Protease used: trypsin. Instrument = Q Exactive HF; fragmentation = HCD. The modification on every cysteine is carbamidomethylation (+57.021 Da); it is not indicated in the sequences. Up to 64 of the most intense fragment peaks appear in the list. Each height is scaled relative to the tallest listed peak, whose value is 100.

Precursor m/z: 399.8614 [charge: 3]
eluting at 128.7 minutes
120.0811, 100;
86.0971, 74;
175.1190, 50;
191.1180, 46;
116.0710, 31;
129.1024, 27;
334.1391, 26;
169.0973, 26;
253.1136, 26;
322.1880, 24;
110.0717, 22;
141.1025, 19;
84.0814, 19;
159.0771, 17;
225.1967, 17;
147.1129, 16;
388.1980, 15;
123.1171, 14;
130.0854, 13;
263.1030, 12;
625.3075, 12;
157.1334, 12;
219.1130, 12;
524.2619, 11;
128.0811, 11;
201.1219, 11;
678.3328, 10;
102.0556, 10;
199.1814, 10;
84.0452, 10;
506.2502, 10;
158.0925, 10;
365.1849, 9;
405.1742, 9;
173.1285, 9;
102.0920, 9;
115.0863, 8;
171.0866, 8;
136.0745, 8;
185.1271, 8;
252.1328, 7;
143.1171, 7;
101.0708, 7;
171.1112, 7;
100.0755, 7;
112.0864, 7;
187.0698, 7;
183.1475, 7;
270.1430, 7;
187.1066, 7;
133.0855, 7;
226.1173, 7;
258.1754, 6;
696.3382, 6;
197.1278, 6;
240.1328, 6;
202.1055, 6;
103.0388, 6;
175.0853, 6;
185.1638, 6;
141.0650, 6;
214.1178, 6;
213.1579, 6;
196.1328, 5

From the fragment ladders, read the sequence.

Precursor (3+) at m/z 399.8614: neutral mass 1196.562 Da.

y series, C-terminal residue first, counted from water plus a proton (19.018):
y1 175.1190: +156.1012 = R
y2 322.1880: +147.0690 = F
y 524.2619: +202.0739 = a gap consistent with A + M, or D + S
y 625.3075: +101.0456 = T
y 696.3382: +71.0307 = A
Remainder from the last y ion to MH+: 501.23 = an unresolved gap

The b-ion series, read from the N-terminus, with a start of 1.007 (one proton):
b2 219.1130: +218.1057 = a gap consistent with A + F
b3 334.1391: +115.0261 = D
b4 405.1742: +71.0351 = A

Joining the ladders at b 405.1742 and y 696.3382: 97.06 = P

Reading, N- to C-terminus: [218.1057]DAPAT[202.0739]FR (unresolved stretches are given as masses).

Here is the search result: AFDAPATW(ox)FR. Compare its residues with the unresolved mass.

218.1057 = AF (calculated 218.106)
202.0739 = W(ox) (calculated 202.074)
The whole peptide comes to 1196.561 Da, against 1196.562 measured.

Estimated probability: 90%
Annotated peaks: 175.1190 = y1; 322.1880 = y2; 524.2619 = y3; 625.3075 = y4; 696.3382 = y5; 219.1130 = b2; 334.1391 = b3; 405.1742 = b4; 158.0925 = y1-NH3; 506.2502 = y3-H2O; 678.3328 = y5-H2O; 388.1980 = y6-H2O²⁺; 191.1180 = a2; 240.1328 = internal APA; 252.1328 = internal PAT-H2O; 270.1430 = internal PAT; 112.0864 = R-NH3 immonium; 120.0811 = F immonium